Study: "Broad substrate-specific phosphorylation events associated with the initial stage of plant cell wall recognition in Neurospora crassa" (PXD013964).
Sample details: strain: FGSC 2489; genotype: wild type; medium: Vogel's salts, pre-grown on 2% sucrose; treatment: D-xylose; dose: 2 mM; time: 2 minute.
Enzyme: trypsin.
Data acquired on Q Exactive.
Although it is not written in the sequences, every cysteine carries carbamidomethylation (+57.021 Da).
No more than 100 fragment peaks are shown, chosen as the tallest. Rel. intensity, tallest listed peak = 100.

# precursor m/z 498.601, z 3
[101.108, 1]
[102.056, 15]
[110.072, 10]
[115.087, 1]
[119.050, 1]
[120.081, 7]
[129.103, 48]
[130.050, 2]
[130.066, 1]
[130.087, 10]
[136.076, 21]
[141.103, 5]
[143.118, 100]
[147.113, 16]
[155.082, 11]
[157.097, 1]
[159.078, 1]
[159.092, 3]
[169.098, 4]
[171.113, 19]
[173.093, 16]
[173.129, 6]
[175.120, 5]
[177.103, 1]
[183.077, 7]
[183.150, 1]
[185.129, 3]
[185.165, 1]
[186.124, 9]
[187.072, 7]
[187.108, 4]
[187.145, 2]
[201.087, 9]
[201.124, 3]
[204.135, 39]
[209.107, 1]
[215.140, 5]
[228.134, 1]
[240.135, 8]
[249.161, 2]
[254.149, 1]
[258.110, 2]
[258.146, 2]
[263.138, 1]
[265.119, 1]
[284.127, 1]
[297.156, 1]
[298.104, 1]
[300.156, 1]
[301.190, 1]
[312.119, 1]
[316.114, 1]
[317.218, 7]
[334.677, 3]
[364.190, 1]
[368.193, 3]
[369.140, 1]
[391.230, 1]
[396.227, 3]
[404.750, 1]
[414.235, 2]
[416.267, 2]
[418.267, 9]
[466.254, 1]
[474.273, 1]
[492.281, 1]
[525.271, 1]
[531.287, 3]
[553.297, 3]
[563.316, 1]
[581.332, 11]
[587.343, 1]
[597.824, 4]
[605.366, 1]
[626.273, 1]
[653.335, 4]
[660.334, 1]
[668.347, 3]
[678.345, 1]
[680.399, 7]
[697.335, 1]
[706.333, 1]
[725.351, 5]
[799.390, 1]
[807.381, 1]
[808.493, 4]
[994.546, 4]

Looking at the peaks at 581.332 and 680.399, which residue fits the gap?
The peaks are 99.067 apart, matching valine (V) with residue mass 99.068.

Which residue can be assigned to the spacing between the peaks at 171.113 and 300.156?
Observed 129.043, residue mass 129.043, matched to glutamate (E).

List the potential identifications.
GLEAEGEKVYTIGK
Match probability: 99%

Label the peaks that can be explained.
| m/z | ion |
|---|---|
| 101.108 | imm(K) |
| 102.056 | imm(E) |
| 129.103 | y(1)-H2O |
| 130.087 | y(1)-NH3 |
| 136.076 | imm(Y) |
| 143.118 | a(2) |
| 147.113 | y(1) |
| 159.078 | int. EG-CO |
| 171.113 | b(2) |
| 173.093 | int. EA-CO |
| 183.077 | int. EA-H2O |
| 186.124 | y(2)-H2O |
| 187.072 | int. EG |
| 187.108 | y(2)-NH3 |
| 187.145 | int. TI-CO |
| 201.087 | int. EA |
| 201.124 | y(4)-NH3++ |
| 204.135 | y(2) |
| 215.140 | int. TI |
| 240.135 | int. EK-H2O |
| 258.110 | int. AEG |
| 258.146 | int. EK |
| 263.138 | int. VY |
| 265.119 | int. YT |
| 298.104 | int. EGE-H2O |
| 300.156 | b(3) |
| 316.114 | int. EGE |
| 317.218 | y(3) |
| 364.190 | int. VYT |
| 404.750 | y(7)++ |
| 414.235 | int. GEKV |
| 418.267 | y(4) |
| 492.281 | int. KVYT |
| 553.297 | y(10)-H2O++ |
| 563.316 | y(5)-H2O |
| 581.332 | y(5) |
| 597.824 | y(11)++ |
| 653.335 | y(12)-H2O++ |
| 680.399 | y(6) |
| 808.493 | y(7) |

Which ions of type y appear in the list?
y1, y2, y3, y4, y5, y6, y7 and y11.

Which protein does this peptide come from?
Phosphoribosylformylglycinamidine cyclo-ligase (NCU00177, Q7RXB0), residues 753 to 766.